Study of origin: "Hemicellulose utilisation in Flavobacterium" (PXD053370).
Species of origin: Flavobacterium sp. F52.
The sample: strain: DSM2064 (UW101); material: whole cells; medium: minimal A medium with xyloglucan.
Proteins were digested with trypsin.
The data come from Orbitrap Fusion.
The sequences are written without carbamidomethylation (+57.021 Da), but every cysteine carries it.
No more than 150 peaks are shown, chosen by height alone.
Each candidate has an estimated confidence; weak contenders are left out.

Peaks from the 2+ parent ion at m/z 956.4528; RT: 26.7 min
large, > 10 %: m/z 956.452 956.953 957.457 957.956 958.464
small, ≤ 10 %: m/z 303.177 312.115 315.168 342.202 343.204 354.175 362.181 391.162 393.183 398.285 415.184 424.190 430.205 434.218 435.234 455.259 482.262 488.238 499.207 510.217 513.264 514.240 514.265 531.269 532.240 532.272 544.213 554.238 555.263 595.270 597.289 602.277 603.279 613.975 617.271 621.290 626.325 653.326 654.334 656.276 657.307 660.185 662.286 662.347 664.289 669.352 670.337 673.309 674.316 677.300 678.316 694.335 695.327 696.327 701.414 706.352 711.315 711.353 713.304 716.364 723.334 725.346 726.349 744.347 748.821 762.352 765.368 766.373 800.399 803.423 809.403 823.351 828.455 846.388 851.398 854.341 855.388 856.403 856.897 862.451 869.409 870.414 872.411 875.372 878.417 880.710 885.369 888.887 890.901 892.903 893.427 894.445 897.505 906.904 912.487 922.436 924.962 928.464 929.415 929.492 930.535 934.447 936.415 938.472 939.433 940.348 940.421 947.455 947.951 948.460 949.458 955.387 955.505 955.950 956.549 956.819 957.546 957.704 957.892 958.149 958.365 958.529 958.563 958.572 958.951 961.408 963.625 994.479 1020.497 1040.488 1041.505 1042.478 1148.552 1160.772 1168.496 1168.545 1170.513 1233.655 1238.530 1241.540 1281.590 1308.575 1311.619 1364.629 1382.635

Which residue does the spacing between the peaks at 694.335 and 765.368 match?
Subtraction gives 71.033, which matches the residue mass of alanine (A) (71.037).

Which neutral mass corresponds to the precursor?
From (m/z − 1.00728) × 2 we get 1910.891 Da.

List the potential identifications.
KADTDAAAQFGAAYPMGAR, firm, 99%

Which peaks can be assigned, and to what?
  303.177 y3+
  434.218 y4+
  531.269 y5+
  694.335 y6+
  765.368 y7+
  893.427 y9+
  1040.488 y10+
  1168.545 y11+
  315.168 b3+
  602.277 b6+
  673.309 b7+
  744.347 b8+
  872.411 b9+
  869.409 b18++
  514.240 y5-NH3+
  677.300 y6-NH3+
  656.276 b7-NH3+
  726.349 b8-H2O+
  855.388 b9-NH3+
  1364.629 b14-NH3+
  947.455 precursor-H2O++
  947.951 precursor-NH3++
  956.452 precursor++
  532.272 y5+ isotope
  603.279 b6+ isotope
  674.316 b7+ isotope
  766.373 y7+ isotope
  948.460 precursor-NH3++ isotope
  956.953 precursor++ isotope
  957.457 precursor++ 2nd isotope

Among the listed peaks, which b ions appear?
b3, b6, b7, b8, b9 and b18.

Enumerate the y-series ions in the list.
y3, y4, y5, y6, y7, y9, y10 and y11.

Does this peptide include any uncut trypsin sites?
The count is 1, after K1.

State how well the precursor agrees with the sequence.
The m/z calculates to 956.4545, so the error is -1.8 ppm.